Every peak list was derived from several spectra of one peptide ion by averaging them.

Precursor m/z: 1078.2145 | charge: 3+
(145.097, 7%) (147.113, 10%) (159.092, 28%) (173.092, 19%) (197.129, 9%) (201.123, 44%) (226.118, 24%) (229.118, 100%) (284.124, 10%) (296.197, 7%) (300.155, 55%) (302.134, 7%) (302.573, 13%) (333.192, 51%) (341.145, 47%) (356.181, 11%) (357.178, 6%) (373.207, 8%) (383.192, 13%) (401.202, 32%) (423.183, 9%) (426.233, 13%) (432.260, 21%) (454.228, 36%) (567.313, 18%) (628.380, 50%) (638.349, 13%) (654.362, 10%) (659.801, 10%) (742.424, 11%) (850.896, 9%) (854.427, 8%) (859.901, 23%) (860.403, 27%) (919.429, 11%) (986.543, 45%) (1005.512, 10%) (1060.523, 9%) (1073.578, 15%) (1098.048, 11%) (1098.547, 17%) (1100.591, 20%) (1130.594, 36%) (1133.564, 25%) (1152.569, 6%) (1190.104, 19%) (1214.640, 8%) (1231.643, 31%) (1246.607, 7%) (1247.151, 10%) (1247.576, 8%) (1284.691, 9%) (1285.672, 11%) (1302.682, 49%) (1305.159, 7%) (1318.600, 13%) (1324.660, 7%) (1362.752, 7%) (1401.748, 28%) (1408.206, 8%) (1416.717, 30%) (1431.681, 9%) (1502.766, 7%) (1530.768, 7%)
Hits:
1. VEATPQDIIAWTEGNALVATGSPFNPVVWK + a sodium ion in place of a proton (+21.982 Da) (site open) | near certain
Taxon: Escherichia coli
Assigned peaks:
  145.097 int AT-CO
  147.113 y1
  159.092 immonium W
  173.092 int AT
  197.129 int PV
  201.123 a2
  226.118 int PQ
  229.118 b2
  284.124 int EAT-H2O
  296.197 int PVV
  300.155 b3
  302.134 int EAT
  333.192 y2
  341.145 int PQD
  357.178 int QDI
  373.207 a4
  383.192 b4-H2O
  401.202 b4
  432.260 y3
  454.228 int PQDI
  567.313 int PQDII
  628.380 y5
  638.349 int PQDIIA
  654.362 int PFNPVV
  742.424 y6
  854.427 b8
  986.543 y8
  1073.578 y9
  1098.048 y20++
  1098.547 y20++ M+1
  1130.594 y10
  1133.564 y21++
  1190.104 y22++
  1231.643 y11
  1302.682 y12
  1401.748 y13
  1408.206 y26-NH3++
  1416.717 y26++
  1502.766 y28++

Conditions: The sample was sourced from Escherichia coli. Note that fragmentation was by HCD.